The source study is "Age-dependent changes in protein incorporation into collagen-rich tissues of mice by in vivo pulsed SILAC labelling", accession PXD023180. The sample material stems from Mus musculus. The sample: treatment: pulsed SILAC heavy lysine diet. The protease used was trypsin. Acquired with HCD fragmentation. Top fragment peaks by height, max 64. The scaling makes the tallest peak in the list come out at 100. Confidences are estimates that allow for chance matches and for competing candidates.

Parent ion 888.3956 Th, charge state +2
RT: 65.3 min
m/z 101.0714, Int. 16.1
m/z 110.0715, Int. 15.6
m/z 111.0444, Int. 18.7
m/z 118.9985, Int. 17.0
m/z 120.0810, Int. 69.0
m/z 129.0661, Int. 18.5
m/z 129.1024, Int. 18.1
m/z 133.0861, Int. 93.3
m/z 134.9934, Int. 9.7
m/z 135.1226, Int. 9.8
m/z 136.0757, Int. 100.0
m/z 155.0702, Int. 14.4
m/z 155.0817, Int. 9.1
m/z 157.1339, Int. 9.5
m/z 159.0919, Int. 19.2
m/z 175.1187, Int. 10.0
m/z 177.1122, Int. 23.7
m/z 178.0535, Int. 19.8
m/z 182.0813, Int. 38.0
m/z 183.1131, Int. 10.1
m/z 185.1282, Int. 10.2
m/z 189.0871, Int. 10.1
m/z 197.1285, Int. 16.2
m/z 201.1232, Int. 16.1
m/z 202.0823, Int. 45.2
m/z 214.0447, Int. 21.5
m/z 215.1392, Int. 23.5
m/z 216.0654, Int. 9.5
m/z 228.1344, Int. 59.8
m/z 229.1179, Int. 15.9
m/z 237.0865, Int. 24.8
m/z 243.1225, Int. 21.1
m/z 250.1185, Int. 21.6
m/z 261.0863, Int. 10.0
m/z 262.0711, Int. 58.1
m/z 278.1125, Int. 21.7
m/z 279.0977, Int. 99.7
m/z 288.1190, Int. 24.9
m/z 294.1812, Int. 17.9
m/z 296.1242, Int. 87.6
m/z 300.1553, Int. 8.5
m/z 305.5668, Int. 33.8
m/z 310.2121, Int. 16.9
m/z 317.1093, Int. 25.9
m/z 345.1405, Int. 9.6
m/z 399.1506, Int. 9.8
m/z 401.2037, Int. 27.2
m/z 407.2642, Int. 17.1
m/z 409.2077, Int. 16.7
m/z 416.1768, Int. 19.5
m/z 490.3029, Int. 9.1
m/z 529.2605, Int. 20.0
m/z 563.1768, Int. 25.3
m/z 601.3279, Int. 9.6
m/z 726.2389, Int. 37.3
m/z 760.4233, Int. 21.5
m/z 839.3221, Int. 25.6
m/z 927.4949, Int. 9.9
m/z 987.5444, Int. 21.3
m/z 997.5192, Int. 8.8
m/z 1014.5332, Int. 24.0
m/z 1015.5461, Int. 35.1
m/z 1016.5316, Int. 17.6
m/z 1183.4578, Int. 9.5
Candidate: NSDMDYIQTDAIINY, probability 99%
Molecular formula: C76H114N18O29S
Monoisotopic mass: 1774.7720 Da
Precursor mass error: +2.6 ppm
Explained intensity: 40%
Cleavages seen: 9 of 14
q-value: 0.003
Species: Mus musculus
Observed mass: 1774.777 Da
Termini: one end was not made by the enzyme
Assignments:
182.0813 y1
296.1242 y2
409.2077 y3
202.0823 b2
317.1093 b3
563.1768 b5
726.2389 b6
839.3221 b7
1183.4578 b10
278.1125 y2-H2O
279.0977 y2-NH3
288.1190 internal-TDA
300.1553 internal-DAI
345.1405 internal-QTD
401.2037 internal-TDAI
416.1768 internal-QTDA
101.0714 imm(Q)
136.0757 imm(Y)